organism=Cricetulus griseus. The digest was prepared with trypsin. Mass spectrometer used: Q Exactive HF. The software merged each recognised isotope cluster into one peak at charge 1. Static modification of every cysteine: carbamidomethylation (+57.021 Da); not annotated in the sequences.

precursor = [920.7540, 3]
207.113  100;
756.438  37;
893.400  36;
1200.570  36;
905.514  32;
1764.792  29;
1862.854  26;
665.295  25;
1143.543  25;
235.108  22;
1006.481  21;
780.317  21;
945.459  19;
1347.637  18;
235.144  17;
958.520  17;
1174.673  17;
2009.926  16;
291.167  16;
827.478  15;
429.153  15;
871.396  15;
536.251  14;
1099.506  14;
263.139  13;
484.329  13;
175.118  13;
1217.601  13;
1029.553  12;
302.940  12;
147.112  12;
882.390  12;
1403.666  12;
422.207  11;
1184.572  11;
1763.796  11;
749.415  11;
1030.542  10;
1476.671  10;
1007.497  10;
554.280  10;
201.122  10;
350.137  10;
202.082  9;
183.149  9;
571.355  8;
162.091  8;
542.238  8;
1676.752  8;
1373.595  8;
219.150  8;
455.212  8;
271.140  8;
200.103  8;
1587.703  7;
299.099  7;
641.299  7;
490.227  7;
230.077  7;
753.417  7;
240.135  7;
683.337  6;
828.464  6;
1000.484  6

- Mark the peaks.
  207.113 a2, 893.400 y8, 1200.570 y11, 1862.854 y17, 665.295 y6, 1143.543 y10, 235.108 b2, 1006.481 y9, 780.317 y7, 1347.637 y12, 2009.926 y18, 291.167 y3, 536.251 y5, 147.112 y1, 882.390 y16 2+, 422.207 y4, 1763.796 y16, 1476.671 y13, 201.122 int. SL, 350.137 b3, 202.082 int. NS, 1676.752 y15, 1587.703 y14-H2O, 230.077 int. DN

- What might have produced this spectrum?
  SFDNSSLFVSAEEFGHLLDENMGSK (0.99)

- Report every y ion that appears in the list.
  y1, y3, y4, y5, y6, y7, y8, y9, y10, y11, y12, y13, y15, y16, y17 and y18.

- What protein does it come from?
  CCAAT/enhancer-binding protein zeta (Cebpz, G3HX93), residues 967 to 991.

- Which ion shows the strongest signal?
  m/z 207.113 corresponds to a2, i.e. the first 2 residues (SF), charge 1+, minus CO.

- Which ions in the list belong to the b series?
  b2 and b3.